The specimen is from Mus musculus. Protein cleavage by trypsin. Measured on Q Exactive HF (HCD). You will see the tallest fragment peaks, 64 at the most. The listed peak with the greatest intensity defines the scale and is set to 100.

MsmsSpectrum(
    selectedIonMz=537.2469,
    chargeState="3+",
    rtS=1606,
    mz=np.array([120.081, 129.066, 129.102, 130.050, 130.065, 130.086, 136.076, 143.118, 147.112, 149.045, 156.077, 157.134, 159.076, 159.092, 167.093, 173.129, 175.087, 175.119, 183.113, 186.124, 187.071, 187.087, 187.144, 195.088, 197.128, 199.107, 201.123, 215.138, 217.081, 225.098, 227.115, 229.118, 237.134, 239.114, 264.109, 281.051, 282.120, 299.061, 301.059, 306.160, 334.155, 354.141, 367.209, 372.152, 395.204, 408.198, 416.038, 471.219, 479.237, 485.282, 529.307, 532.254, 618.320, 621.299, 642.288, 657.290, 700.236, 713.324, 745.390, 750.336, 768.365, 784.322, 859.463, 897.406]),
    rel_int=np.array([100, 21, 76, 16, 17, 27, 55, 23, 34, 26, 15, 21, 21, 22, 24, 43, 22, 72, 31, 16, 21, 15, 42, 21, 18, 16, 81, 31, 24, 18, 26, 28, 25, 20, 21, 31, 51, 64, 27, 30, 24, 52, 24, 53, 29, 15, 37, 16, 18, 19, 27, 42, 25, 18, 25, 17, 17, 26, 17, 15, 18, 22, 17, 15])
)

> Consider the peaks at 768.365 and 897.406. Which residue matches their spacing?
That is a gap of 129.041, so it matches glutamate (E) (residue mass 129.043).

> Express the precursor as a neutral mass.
The calculation (m/z − 1.00728) × 3 returns 1608.719 Da.

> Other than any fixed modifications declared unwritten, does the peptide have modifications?
No, none to report.

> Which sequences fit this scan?
LSGHPEFEAGNVHTD
Posterior probability: 99%

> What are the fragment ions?
120.081 is imm. F, 173.129 is a2, 183.113 is b2-H2O, 201.123 is b2, 217.081 is y2-H2O, 264.109 is int(SGH-H2O), 282.120 is int(SGH), 354.141 is y3-H2O, 367.209 is a4, 372.152 is y3, 395.204 is b4, 408.198 is int(GNVH), 471.219 is y4, 621.299 is b6, 642.288 is y6, 713.324 is y7, 768.365 is b7, 897.406 is b8

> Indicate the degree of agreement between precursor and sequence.
From the calculated m/z, 537.2462, an error of +1.3 ppm follows.

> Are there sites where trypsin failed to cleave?
None present.

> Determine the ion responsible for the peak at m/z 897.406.
The peak at m/z 897.406 is the ion b8, which here means the first 8 residues (LSGHPEFE), charge 1+.

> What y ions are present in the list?
y3, y4, y6 and y7.